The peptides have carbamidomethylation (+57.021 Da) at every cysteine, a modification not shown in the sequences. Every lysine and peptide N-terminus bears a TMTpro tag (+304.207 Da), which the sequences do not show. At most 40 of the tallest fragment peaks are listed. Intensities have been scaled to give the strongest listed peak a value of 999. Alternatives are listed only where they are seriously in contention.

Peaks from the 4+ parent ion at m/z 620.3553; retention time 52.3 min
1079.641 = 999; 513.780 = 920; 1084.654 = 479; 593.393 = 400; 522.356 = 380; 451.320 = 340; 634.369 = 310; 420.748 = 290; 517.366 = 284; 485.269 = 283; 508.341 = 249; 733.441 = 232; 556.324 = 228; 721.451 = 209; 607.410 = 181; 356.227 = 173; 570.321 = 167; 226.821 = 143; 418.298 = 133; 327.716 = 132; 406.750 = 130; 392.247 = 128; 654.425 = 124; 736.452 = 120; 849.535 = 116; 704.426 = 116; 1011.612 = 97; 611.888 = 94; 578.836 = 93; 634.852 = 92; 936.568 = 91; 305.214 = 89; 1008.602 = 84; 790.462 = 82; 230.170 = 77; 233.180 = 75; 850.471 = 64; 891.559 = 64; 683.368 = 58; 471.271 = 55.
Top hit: LRQ(deam)HELPAM(ox)DFVVVAK [0.60]
Measured neutral mass: 2477.392 Da
Interpreted peaks:
1079.641 = 999 = unknown; 513.780 = 920 = unknown; 1084.654 = 479 = unknown; 593.393 = 400 = unknown; 522.356 = 380 = y(2); 451.320 = 340 = y(1); 634.369 = 310 = unknown; 420.748 = 290 = unknown; 517.366 = 284 = unknown; 485.269 = 283 = unknown; 508.341 = 249 = unknown; 733.441 = 232 = unknown; 556.324 = 228 = unknown; 721.451 = 209 = unknown; 607.410 = 181 = unknown; 356.227 = 173 = unknown; 570.321 = 167 = unknown; 226.821 = 143 = unknown; 418.298 = 133 = b(1); 327.716 = 132 = unknown; 406.750 = 130 = unknown; 392.247 = 128 = unknown; 654.425 = 124 = unknown; 736.452 = 120 = unknown; 849.535 = 116 = unknown; 704.426 = 116 = unknown; 1011.612 = 97 = unknown; 611.888 = 94 = unknown; 578.836 = 93 = unknown; 634.852 = 92 = unknown; 936.568 = 91 = unknown; 305.214 = 89 = cleaved tag; 1008.602 = 84 = unknown; 790.462 = 82 = unknown; 230.170 = 77 = unknown; 233.180 = 75 = unknown; 850.471 = 64 = unknown; 891.559 = 64 = unknown; 683.368 = 58 = unknown; 471.271 = 55 = unknown.

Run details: Proteolysis was carried out with trypsin. The instrument was Orbitrap Fusion Lumos.